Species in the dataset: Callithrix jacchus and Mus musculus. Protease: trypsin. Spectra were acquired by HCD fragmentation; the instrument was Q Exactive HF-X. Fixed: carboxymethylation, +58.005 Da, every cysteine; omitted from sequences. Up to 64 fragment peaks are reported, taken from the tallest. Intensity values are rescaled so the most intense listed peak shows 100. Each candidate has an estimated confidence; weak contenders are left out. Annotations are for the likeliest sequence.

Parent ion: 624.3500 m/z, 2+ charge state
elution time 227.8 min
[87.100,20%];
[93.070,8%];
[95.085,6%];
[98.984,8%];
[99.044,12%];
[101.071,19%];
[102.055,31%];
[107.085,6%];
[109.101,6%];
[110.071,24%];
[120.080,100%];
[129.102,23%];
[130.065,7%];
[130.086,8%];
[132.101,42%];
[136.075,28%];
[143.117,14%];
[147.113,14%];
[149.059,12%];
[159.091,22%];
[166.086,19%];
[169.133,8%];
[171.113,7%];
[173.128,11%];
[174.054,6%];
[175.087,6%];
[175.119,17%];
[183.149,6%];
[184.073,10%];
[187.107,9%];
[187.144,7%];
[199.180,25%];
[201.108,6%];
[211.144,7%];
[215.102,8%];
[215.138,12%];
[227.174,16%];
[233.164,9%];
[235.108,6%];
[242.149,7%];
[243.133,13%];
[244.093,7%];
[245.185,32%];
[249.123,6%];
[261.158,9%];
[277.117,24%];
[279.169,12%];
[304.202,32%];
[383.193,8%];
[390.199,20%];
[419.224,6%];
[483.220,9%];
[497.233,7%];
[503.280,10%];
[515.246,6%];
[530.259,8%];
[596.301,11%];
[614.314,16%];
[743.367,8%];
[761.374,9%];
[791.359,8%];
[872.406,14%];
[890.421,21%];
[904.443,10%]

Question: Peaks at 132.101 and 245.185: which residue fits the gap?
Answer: Between the peaks lies a gap of 113.084, matching leucine or isoleucine (L/I), for which the residue mass is 113.084.

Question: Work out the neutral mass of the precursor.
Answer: Computed: 1246.685 Da. Method: (m/z − 1.00728) × 2.

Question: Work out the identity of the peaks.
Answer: 132.10 = y1 +L, 245.19 = y2 +I, 215.10 = b2 +VD, 614.31 = b6, 761.37 = b7 +F, 890.42 = b8 +E, 227.17 = y2-H2O, 483.22 = b5-H2O, 596.30 = b6-H2O, 743.37 = b7-H2O, 872.41 = b8-H2O, 187.11 = a2, 390.20 = LFE internal, 419.22 = GTLF internal, 101.07 = imm. Q, 102.06 = imm. E, 120.08 = imm. F

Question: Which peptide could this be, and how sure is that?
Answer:
1. VDQGTLFELIL | 99%

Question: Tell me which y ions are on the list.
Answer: y1 and y2.

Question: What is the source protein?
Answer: S-phase kinase-associated protein 1 (Skp1, Q9WTX5, Mus musculus), residues 95 to 105 (other genes whose proteins hold it: 1).